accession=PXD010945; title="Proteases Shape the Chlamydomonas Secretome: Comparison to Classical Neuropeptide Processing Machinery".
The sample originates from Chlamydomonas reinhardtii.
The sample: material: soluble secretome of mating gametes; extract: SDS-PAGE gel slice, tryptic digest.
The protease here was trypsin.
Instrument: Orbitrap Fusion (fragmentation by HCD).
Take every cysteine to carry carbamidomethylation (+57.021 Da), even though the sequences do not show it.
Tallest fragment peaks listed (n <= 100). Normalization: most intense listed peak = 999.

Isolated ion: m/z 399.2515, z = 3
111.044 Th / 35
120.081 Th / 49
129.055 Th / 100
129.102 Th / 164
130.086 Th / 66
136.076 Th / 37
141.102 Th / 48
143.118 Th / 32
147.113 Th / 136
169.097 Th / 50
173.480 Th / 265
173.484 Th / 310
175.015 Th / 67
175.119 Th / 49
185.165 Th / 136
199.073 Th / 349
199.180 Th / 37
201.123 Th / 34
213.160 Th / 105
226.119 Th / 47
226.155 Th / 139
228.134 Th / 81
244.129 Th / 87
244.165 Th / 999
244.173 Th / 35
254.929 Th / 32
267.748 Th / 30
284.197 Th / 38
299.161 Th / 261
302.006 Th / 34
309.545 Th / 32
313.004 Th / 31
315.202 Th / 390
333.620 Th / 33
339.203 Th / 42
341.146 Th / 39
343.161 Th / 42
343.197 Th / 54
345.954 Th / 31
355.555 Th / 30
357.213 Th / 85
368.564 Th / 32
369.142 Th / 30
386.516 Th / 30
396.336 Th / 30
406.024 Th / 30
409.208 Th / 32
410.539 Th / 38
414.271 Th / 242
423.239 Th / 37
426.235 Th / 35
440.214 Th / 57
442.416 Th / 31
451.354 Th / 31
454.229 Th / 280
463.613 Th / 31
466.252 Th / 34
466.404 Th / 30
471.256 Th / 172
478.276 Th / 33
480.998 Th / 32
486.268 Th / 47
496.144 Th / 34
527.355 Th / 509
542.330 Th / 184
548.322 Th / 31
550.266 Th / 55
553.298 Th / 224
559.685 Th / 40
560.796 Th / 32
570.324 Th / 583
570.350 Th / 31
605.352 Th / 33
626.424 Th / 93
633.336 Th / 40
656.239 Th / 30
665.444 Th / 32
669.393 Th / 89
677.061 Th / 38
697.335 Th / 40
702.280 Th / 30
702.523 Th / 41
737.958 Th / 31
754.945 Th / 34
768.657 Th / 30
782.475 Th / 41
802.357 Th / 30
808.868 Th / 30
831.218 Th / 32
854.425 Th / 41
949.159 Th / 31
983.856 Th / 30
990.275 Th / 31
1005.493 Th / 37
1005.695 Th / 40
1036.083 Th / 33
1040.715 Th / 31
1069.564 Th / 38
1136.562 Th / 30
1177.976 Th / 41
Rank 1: KDINVVLVAPK
Estimated confidence: 0.99
PTMs: none; Chemical formula: C55H98N14O15; Calculated mass: 1194.7336 Da; Share of listed intensity explained: 58%; Bonds covered: 9 of 10; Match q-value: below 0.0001; Observed mass: 1194.733 Da
Interpreted peaks: 244.165 -> y2, 570.324 -> b5, 527.355 -> y5, 315.202 -> y3, 454.229 -> b4-NH3, 414.271 -> y4, 553.298 -> b5-NH3, 542.330 -> a5, 471.256 -> b4, 129.102 -> y1-H2O, 226.155 -> y2-H2O, 147.113 -> y1, 185.165 -> internal VL-CO, 213.160 -> internal VL, 626.424 -> y6, 669.393 -> b6, 244.129 -> b2, 357.213 -> b3, 228.134 -> internal IN, 130.086 -> y1-NH3, 169.097 -> internal AP, 141.102 -> internal AP-CO, 226.119 -> b2-H2O, 343.161 -> internal DIN, 339.203 -> b3-H2O, 782.475 -> b7, 284.197 -> internal LVA